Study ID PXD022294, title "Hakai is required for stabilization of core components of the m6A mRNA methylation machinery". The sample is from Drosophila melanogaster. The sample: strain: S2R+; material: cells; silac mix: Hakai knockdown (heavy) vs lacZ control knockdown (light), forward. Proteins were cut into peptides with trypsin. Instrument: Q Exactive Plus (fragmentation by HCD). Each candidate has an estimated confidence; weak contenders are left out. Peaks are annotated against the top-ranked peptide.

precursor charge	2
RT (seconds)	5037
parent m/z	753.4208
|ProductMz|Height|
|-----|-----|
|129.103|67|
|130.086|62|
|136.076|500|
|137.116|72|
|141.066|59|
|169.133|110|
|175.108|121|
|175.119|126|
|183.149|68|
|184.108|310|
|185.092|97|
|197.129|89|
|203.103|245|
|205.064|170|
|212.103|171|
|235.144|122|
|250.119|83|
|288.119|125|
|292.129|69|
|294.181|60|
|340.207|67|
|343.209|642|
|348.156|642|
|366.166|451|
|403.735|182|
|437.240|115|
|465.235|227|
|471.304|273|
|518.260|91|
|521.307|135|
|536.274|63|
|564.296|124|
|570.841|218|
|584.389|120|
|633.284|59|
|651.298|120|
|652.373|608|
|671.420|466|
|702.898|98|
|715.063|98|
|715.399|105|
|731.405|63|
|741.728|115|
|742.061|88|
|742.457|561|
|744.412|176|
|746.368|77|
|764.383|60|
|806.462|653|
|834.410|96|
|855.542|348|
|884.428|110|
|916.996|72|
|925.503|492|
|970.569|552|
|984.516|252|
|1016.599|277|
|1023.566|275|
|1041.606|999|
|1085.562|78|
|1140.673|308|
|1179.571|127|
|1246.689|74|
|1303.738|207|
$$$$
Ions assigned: 175.119 = y1, 343.209 = y3, 471.304 = y4, 584.389 = y5, 671.420 = y6, 742.457 = y7, 855.542 = y8, 970.569 = y9, 1041.606 = y10, 521.307 = y10 2+, 1140.673 = y11, 570.841 = y11 2+, 1303.738 = y12, 652.373 = y12 2+, 702.898 = y13 2+, 203.103 = b2, 366.166 = b3, 465.235 = b4, 536.274 = b5, 651.298 = b6, 764.383 = b7, 185.092 = b2-H2O, 348.156 = b3-H2O, 518.260 = b5-H2O, 633.284 = b6-H2O, 746.368 = b7-H2O, 175.108 = a2, 437.240 = a4, 744.412 = p-H2O 2+, 136.076 = Y immonium
Sequence: TTYVADLASLKPAR
ID confidence: secure
Also possible: none found
Mods: none
Chemical formula: C67H112N18O21
Monoisotopic mass: 1504.8249 Da
Precursor mass error: +1.4 ppm
Matched intensity: 64%
Bonds covered: 12 of 13
Protein: Dolichyl-diphosphooligosaccharide--protein glycosyltransferase subunit 2 (OstDelta, Q7K110)
Residues: 337-350